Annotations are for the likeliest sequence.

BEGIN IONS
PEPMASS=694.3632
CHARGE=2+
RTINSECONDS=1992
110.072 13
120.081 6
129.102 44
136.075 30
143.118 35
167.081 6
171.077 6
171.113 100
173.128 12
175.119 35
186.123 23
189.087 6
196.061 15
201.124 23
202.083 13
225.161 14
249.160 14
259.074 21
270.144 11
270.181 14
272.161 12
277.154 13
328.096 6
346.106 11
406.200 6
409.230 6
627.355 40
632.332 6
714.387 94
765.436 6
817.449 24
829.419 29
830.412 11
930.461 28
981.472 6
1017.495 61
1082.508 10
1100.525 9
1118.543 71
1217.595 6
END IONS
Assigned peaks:
- 143.118: a2
- 171.077: int(TS-H2O)
- 171.113: b2
- 173.128: int(VT-CO)
- 175.119: y1
- 189.087: int(TS)
- 201.124: int(VT)
- 270.181: b3
- 272.161: int(AVT)
- 627.355: y5
- 714.387: y6
- 829.419: y7
- 930.461: y8
- 1017.495: y9
- 1082.508: b11-H2O
- 1100.525: b11
- 1118.543: y10
Best hit: VAVTSTDSPQNLR
Assignment confidence: 99%
Modifications: none
Elemental formula: C57H98N18O22
Theoretical neutral mass: 1386.7103 Da
Mass error: +1.1 ppm
Intensity explained: 65%
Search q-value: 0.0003
Order taken from the database: V1-A2, P9-N11

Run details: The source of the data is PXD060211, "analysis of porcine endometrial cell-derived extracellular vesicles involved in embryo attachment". The biological source of the sample is Sus scrofa domesticus. Experimental condition: strain: primary endometrial cells; material: extracellular vesicles from cell culture medium; medium: DMEM without fetal bovine serum. Proteolytic enzyme: trypsin. Acquisition instrument: Q Exactive.